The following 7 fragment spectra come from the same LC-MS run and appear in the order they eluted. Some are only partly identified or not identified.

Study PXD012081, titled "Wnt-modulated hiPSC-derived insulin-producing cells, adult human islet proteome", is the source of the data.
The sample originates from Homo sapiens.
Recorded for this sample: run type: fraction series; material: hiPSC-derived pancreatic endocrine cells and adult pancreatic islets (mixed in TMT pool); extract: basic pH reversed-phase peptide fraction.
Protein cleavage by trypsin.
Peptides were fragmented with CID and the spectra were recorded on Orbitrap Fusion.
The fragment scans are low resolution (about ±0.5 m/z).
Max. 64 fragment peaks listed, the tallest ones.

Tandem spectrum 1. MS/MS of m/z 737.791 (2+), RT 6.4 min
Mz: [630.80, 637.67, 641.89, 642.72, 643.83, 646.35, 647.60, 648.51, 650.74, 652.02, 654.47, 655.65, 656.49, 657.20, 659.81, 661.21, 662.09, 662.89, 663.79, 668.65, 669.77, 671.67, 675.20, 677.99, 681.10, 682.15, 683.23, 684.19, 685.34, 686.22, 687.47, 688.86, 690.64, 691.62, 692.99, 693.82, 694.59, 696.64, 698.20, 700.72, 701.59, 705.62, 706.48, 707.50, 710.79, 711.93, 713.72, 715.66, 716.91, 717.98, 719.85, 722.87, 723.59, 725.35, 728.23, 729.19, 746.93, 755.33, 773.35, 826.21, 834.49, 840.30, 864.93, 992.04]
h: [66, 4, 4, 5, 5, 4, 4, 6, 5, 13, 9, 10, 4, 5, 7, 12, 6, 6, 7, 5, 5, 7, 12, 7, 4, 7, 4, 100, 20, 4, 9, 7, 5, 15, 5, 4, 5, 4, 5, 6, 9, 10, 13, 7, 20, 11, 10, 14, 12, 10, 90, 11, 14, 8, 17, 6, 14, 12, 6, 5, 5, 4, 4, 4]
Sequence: not identified

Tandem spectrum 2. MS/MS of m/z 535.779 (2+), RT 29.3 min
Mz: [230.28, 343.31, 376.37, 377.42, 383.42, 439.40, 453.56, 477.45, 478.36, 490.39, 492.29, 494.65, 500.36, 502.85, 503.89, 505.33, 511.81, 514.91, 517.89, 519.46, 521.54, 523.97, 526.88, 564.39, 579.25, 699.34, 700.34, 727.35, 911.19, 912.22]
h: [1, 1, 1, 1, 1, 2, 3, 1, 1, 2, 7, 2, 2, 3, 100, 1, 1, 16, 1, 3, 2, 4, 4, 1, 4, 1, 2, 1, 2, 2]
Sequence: [TMT6plex]-FDM[Oxidation]GSLR (outside chance, 25%); something unlisted (favoured, 75%)
Peak identities: b2 = 492.29, precursor-H2O++ = 526.88, y5 = 579.25

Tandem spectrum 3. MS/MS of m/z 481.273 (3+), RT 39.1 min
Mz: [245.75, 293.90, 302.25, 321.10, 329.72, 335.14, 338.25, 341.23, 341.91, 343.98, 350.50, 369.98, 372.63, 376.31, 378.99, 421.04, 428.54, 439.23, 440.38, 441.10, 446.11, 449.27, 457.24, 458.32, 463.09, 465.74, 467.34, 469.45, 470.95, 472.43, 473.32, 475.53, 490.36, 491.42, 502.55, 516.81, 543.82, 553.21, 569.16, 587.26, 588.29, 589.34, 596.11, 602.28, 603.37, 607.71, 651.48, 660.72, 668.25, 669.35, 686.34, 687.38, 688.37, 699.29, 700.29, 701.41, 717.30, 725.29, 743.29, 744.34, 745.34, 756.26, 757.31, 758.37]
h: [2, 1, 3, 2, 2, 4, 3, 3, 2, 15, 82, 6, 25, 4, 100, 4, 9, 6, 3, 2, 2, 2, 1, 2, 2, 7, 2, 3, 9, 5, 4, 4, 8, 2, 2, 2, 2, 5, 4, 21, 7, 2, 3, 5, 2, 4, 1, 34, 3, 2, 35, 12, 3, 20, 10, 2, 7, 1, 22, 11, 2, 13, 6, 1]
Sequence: no confident match

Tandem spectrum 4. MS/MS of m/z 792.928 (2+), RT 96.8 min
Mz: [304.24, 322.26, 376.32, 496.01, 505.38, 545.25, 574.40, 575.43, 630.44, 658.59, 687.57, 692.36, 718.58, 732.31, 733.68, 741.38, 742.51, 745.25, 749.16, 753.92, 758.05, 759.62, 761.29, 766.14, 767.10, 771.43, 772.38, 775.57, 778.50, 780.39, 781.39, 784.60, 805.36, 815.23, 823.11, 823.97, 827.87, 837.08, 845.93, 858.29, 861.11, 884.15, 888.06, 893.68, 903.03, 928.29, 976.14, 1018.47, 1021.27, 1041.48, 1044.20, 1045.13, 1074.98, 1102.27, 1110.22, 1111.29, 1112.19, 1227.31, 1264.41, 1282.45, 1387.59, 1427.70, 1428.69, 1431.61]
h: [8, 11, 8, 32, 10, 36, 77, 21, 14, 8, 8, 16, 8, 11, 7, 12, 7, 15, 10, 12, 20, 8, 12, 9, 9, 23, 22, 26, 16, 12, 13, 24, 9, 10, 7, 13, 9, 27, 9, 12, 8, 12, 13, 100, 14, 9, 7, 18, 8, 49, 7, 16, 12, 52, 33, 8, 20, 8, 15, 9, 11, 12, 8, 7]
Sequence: no confident match

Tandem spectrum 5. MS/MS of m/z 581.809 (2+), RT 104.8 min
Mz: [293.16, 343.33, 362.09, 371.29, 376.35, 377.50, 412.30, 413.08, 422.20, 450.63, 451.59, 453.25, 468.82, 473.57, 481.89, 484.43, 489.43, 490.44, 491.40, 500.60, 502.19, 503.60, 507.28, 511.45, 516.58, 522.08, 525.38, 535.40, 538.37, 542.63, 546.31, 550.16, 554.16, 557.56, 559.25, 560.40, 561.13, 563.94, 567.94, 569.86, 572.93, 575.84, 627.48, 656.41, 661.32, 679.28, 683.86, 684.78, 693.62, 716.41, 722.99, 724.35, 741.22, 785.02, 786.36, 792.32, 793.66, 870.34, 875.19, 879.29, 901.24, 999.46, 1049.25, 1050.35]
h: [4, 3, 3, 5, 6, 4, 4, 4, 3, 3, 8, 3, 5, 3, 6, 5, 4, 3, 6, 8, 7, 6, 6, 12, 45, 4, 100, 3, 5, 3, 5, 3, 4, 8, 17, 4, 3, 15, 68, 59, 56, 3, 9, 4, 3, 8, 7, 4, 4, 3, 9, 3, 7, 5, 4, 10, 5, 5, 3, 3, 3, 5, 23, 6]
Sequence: unknown

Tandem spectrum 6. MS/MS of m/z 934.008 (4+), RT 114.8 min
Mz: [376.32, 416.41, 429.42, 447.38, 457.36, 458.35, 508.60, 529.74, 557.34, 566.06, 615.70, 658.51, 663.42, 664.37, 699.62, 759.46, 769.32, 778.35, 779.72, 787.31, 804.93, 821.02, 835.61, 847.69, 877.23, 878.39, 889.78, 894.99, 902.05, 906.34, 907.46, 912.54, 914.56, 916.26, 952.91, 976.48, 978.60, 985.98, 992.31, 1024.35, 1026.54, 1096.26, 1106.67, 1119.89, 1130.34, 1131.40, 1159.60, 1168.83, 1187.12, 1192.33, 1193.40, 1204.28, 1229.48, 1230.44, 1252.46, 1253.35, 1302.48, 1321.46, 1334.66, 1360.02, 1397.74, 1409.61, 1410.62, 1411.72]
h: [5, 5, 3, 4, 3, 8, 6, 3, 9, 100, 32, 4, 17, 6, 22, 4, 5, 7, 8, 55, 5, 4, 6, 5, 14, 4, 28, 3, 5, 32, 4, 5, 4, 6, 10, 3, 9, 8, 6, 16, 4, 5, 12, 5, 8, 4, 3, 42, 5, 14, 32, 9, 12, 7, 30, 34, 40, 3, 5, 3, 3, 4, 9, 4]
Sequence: unknown

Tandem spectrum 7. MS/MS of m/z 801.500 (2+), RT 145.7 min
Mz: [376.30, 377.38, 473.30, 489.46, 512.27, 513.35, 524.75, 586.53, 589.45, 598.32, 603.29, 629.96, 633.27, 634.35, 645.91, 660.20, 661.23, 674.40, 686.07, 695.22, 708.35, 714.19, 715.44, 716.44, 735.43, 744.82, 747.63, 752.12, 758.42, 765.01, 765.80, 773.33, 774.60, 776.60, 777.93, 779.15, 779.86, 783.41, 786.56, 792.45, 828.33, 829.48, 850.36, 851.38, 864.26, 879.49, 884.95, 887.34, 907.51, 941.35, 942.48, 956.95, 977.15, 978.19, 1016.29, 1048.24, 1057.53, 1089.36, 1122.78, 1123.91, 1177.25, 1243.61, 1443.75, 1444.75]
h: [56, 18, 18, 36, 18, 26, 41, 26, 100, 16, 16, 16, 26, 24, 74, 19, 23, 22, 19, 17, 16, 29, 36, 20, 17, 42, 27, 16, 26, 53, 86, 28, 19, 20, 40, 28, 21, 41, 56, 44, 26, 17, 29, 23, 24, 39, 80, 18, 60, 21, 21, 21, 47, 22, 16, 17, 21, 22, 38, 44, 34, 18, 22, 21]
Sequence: unassigned